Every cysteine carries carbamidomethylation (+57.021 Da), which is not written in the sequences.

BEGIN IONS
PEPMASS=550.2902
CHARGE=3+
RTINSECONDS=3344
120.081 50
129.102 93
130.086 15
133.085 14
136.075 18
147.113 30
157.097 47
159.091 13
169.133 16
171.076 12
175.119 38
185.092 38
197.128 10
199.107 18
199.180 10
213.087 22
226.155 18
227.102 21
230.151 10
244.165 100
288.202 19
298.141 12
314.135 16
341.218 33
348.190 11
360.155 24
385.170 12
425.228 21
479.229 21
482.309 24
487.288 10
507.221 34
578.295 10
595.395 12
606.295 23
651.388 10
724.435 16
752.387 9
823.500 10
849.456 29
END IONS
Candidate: SPEASTKVPDFFVPK
Posterior probability: 0.99
Chemical formula: C77H117N17O23
Calculated mass: 1647.8508 Da
Mass error: -1.2 ppm
Explained intensity: 59%
Cleavages seen: 6 of 14
Precursor neutral mass: 1647.849 Da
Residues whose order the peaks leave open: S1-P2, S5-V8, P9-V13
Fragment ions: 244.165 [y2], 129.102 [y1-H2O], 120.081 [Imm-F], 157.097 [a2], 185.092 [b2], 507.221 [int. PDFF], 147.113 [y1], 849.456 [y7], 360.155 [int. PDF], 606.295 [int. PDFFV], 425.228 [y7^2], 226.155 [y2-H2O], 314.135 [b3], 130.086 [y1-NH3], 385.170 [b4], 298.141 [int. PEA]

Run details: Protease used: trypsin. Mass spectrometer Q Exactive, fragmentation HCD.